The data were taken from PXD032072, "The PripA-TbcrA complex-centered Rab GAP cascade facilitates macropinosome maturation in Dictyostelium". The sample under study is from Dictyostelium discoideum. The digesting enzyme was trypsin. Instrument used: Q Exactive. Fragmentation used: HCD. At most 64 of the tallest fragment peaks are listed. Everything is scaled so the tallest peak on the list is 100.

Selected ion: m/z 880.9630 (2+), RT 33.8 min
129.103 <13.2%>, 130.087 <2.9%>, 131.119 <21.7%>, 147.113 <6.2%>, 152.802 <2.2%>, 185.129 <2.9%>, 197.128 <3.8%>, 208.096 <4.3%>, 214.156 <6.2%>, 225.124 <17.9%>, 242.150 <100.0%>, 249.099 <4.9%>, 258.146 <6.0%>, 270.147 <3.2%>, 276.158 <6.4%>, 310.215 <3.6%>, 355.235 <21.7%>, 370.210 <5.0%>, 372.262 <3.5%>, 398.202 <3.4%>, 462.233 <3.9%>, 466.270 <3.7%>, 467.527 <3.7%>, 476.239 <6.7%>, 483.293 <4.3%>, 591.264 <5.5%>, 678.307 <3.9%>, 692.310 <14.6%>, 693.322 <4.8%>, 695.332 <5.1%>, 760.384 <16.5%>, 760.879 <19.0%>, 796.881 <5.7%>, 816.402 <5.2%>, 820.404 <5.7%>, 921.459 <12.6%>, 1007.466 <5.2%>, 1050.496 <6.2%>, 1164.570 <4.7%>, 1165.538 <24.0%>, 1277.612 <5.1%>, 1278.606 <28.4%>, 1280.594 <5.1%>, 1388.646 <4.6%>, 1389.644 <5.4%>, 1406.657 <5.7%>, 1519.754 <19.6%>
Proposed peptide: LQLQLDQ(deam)TKTDAEEK
Reliability: 99%
Also possible: none in contention
PTMs: deamidation on Q7
Elemental formula: C74H125N19O30
Precursor mass error: +15.6 ppm
Neutral mass: 1759.911 Da
Peak identities: 147.113 (y1), 276.158 (y2), 476.239 (y4), 591.264 (y5), 692.310 (y6), 820.404 (y7), 921.459 (y8), 1050.496 (y9), 1165.538 (y10), 1278.606 (y11), 1406.657 (y12), 1519.754 (y13), 760.384 (y13++), 242.150 (b2), 355.235 (b3), 483.293 (b4), 129.103 (y1-H2O), 130.087 (y1-NH3), 258.146 (y2-H2O), 1388.646 (y12-H2O), 1389.644 (y12-NH3), 695.332 (y12-NH3++), 225.124 (b2-NH3), 466.270 (b4-NH3), 214.156 (a2), 370.210 (int(QLQ)), 760.879 (y13++ isotope)